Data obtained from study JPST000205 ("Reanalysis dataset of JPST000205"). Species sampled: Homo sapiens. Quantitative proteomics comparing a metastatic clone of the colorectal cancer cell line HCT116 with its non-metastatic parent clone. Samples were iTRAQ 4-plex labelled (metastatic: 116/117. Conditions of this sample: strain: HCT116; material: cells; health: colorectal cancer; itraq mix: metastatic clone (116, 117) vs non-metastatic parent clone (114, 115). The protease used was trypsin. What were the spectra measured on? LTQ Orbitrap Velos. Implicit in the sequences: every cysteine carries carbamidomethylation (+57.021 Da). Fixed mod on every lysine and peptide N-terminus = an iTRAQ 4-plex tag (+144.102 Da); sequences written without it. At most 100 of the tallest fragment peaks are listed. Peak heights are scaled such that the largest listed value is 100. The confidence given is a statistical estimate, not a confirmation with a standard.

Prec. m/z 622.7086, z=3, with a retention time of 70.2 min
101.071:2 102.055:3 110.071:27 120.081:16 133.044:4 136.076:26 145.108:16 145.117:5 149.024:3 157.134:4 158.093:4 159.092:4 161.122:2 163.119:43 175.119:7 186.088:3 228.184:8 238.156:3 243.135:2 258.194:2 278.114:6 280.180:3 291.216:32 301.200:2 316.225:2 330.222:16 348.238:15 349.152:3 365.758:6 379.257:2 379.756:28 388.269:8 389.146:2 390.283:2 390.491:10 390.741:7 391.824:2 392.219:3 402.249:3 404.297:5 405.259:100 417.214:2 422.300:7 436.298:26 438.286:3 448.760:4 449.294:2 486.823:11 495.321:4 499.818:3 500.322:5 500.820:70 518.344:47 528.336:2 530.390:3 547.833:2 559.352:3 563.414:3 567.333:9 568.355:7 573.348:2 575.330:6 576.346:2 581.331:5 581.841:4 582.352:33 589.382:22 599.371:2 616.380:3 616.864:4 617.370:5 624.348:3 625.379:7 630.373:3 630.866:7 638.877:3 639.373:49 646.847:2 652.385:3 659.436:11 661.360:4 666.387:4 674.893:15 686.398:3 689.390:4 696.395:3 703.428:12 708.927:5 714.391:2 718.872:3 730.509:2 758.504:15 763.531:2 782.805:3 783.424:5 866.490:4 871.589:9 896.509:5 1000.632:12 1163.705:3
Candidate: LKEVLEYNAIGGK, probability 0.99
Chemical formula: C77[13C]9H144N19[15N]3O23
Monoisotopic mass: 1865.0988 Da
Precursor mass error: +2.8 ppm
Bond coverage: 12 of 12
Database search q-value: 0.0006
Stretches of unproven order: none
Peak annotations: 291.216 y1; 348.238 y2; 405.259 y3; 518.344 y4; 589.382 y5; 703.428 y6; 866.490 y7; 258.194 b1; 530.390 b2; 659.436 b3; 330.222 b3(2+); 758.504 b4; 379.756 b4(2+); 871.589 b5; 436.298 b5(2+); 1000.632 b6; 500.820 b6(2+); 1163.705 b7; 582.352 b7(2+); 639.373 b8(2+); 674.893 b9(2+); 686.398 y6-NH3; 573.348 b7-H2O(2+); 630.373 b8-H2O(2+); 630.866 b8-NH3(2+); 730.509 a4; 158.093 internal NA-CO; 186.088 internal NA; 243.135 internal LE; 278.114 internal YN; 349.152 internal YNA; 402.249 internal KE; 102.055 E immonium; 136.076 Y immonium